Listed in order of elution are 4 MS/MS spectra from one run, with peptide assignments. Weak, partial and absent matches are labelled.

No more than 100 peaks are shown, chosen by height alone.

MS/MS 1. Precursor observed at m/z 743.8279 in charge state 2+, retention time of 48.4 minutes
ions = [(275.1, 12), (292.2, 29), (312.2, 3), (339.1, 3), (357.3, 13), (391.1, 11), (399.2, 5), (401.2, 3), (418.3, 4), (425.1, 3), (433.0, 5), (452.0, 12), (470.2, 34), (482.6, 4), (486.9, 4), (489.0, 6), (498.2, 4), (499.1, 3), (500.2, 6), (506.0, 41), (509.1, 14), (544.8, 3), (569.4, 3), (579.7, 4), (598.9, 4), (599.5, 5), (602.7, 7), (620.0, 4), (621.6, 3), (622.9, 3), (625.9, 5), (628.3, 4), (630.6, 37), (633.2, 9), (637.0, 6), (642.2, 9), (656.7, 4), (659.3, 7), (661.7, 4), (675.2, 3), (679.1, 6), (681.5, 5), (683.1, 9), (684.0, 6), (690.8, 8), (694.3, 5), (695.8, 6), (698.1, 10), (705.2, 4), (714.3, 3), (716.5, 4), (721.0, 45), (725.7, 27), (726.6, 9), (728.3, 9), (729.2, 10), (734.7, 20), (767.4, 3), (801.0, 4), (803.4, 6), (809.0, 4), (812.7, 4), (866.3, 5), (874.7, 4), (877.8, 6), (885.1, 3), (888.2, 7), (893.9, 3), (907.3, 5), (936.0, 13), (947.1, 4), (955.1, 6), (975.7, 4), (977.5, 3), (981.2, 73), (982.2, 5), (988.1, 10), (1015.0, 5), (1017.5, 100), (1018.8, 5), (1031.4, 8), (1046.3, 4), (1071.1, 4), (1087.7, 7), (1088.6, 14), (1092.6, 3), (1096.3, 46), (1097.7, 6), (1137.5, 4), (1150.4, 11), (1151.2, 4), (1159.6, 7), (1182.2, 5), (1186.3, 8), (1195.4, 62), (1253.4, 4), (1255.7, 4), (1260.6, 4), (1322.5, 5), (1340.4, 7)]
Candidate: no peptide assigned

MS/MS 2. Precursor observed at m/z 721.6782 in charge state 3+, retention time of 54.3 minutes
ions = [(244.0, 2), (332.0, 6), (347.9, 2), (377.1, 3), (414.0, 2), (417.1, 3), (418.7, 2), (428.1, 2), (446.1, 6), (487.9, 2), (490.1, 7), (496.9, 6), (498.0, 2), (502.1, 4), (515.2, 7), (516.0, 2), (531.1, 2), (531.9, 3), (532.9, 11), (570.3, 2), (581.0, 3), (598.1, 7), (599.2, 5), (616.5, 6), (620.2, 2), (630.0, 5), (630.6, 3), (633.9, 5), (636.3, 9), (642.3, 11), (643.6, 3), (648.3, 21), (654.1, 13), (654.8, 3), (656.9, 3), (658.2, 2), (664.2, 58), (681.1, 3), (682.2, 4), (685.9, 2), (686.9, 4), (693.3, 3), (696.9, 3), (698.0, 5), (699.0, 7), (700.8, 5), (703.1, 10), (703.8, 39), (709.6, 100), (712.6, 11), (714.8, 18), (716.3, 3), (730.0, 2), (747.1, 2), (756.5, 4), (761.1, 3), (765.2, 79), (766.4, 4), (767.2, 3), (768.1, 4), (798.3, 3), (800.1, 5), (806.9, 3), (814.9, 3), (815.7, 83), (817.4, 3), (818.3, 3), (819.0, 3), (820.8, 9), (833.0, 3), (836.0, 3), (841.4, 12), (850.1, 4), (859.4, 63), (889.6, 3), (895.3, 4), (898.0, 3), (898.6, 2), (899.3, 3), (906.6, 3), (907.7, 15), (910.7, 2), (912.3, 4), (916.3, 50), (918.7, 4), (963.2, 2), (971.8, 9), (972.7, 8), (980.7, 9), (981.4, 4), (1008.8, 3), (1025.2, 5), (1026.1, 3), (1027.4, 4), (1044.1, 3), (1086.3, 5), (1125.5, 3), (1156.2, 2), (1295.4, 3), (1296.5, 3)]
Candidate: SDENSTTTPSTQALVEFAHK
Assignment confidence: firm
Bond coverage: 6 of 19
Peak labels: 664.2: y(12) 2+, 714.8: y(13) 2+ +T, 765.2: y(14) 2+ +T, 815.7: y(15) 2+ +T, 859.4: y(16) 2+ +S, 332.0: b(3) +SDE, 446.1: b(4) +N, 532.9: b(5) +S, 712.6: y(6)-H2O, 907.7: y(17)-H2O 2+, 916.3: y(17) 2+ or b(9)-NH3

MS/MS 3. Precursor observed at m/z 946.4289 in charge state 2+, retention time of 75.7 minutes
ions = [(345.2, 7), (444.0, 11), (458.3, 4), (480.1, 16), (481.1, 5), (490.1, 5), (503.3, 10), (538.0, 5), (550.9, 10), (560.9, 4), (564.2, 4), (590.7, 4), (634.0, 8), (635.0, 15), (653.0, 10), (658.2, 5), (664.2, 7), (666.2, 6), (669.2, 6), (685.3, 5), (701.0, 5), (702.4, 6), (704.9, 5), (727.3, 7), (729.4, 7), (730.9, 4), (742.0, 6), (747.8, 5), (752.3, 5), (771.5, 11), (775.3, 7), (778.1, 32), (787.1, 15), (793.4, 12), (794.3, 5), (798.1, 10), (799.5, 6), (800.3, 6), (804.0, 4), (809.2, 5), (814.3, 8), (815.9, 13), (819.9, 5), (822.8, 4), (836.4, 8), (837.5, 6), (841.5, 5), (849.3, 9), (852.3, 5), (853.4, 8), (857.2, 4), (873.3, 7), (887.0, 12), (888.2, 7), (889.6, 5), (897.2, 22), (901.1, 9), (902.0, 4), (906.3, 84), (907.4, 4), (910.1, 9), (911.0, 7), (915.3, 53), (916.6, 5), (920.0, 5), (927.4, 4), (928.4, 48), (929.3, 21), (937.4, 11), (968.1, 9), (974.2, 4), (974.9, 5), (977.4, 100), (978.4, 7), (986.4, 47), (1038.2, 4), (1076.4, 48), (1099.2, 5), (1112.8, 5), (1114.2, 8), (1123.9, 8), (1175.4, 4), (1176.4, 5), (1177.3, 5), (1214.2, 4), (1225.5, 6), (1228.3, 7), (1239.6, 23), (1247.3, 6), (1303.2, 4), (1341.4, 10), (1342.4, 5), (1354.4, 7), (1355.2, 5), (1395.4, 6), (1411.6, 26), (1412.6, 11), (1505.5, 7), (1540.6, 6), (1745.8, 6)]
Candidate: unknown

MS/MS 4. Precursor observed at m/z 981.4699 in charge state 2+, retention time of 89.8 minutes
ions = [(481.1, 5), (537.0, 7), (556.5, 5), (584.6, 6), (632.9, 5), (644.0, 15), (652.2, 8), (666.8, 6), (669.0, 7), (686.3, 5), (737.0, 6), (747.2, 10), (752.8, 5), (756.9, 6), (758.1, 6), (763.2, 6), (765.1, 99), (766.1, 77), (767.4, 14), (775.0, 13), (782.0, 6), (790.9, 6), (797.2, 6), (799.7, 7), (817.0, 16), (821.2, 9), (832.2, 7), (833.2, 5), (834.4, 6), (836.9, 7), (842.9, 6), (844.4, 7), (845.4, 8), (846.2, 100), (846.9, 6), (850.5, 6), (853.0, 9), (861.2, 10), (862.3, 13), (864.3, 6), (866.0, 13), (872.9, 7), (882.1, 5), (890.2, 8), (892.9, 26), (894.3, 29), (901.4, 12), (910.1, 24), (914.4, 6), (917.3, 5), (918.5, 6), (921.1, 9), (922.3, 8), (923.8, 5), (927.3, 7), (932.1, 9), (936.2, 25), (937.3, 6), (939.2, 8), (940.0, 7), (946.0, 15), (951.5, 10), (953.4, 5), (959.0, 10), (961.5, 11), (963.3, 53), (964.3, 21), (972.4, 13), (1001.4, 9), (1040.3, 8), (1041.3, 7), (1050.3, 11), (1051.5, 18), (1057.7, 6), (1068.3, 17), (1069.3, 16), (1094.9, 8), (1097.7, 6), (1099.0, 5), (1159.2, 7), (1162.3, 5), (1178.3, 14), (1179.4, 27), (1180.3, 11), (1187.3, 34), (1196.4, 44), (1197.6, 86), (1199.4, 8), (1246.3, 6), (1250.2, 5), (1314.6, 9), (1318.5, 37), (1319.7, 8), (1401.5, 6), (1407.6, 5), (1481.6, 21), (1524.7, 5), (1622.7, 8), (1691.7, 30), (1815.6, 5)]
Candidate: AAQPLYMGESFDTIAGYK
Assignment confidence: firm
Bond coverage: 11 of 17
Peak labels: 652.2: y(6), 914.4: y(8) +FD, 1001.4: y(9) +S, 1187.3: y(11) +GE, 1318.5: y(12) +M, 1481.6: y(13) +Y, 1691.7: y(15) +PL, 846.2: y(15) 2+, 946.0: y(17) 2+ +AQ, 481.1: b(5), 644.0: b(6) +Y, 832.2: b(8) +MG, 961.5: b(9) +E, 1524.7: b(14), 1815.6: b(17) +AGY, 901.4: y(16)-H2O 2+, 1178.3: b(11)-NH3, 747.2: a(7), 972.4: parent-H2O 2+

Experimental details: Digestion: trypsin. Tandem mass spectra were obtained on Orbitrap Fusion Lumos by means of CID fragmentation. Low-resolution MS/MS; allow 0.5 m/z on fragment masses.